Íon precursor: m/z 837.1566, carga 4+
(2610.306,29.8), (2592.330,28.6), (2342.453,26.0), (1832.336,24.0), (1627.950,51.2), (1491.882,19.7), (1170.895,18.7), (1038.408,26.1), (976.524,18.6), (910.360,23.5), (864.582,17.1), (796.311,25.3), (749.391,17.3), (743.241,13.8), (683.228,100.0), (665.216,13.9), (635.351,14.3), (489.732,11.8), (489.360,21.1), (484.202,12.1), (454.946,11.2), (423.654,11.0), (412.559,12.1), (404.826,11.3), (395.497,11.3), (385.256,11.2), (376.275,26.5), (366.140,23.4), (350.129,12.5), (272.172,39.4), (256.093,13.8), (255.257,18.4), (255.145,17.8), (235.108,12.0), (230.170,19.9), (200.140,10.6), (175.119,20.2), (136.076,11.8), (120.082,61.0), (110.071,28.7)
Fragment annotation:
mz,ion
175.119,y1 +R
272.172,y2 +P
385.256,y3 +L
635.351,y5 +SY
749.391,y6 +N
976.524,y8 +NL
366.140,b3 +(+42.01)-ADH
683.228,b6 +SDD
796.311,b7 +L
910.360,b8 +N
1038.408,b9 +Q
255.145,y2-NH3
665.216,b6-H2O
110.071,imm(H)
120.082,imm(F)
136.076,imm(Y)
Peptide candidates:
1) (+42.01)-ADHSDDLNQLLDSALDDFQTLNLNSYLPR 90%
Modifications: acetylation on the N-terminus; Molecular formula: C144H221N39O53; Intensity explained: 50%; Bond coverage: 11 of 28; Species: Pisum sativum; Order not shown by the fragments: A1-H3, S4-D6, L10-L21, N22-L23, S25-Y26

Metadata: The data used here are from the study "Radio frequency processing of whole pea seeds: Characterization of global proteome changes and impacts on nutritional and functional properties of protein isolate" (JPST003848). In terms of species, the sample is from Lathyrus oleraceus subsp. oleraceus. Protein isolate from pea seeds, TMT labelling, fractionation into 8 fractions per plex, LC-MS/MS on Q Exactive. Sample details: material: seed protein isolate. The protein sample was treated with trypsin for digestion. The instrument was Q Exactive.